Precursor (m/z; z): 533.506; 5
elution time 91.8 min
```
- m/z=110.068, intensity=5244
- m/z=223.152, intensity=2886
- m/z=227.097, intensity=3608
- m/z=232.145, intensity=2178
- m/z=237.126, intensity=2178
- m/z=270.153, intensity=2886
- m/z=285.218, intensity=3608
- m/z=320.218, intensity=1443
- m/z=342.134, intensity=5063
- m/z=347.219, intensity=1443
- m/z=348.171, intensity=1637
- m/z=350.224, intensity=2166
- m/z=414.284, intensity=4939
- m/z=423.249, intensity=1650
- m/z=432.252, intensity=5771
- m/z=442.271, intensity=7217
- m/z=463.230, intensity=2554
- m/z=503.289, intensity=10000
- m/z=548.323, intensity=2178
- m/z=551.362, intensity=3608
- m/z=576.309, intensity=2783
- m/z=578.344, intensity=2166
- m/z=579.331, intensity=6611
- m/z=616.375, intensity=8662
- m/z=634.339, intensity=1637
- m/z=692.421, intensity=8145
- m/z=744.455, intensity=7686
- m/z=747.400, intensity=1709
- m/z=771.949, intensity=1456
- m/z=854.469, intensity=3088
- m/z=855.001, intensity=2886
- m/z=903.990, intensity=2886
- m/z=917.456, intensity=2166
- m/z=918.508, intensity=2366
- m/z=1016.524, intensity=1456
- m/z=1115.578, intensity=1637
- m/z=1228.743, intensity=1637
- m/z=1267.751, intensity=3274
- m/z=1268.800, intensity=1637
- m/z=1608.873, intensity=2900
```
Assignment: [+144.1021]-SPLHIPEVHIPEDVVLQLASGLR [0.99]
Modified residues: an iTRAQ 4-plex tag on the N-terminus
Calculated mass: 2662.4928 Da
Cleavages seen: 13 of 22
Explained peaks: 503.289 y5+; 616.375 y6+; 692.421 b5+; 442.271 b3+; 579.331 b4+; 432.252 y4+; 110.068 immonium H; 414.284 a3+; 1267.751 b10+; 854.469 b14++; 1608.873 b13+; 903.990 b15++; 576.309 internal-PEVHI; 463.230 internal-PEVH; 918.508 b7+; 232.145 b1+; 747.400 b12++; 423.249 b10+++

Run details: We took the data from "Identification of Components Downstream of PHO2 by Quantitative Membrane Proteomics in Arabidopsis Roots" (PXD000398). Sample source (organism): Arabidopsis thaliana. The sample: material: root; fraction: SCX fraction 48. Proteolysis was carried out with trypsin. Spectra were acquired on TripleTOF 5600.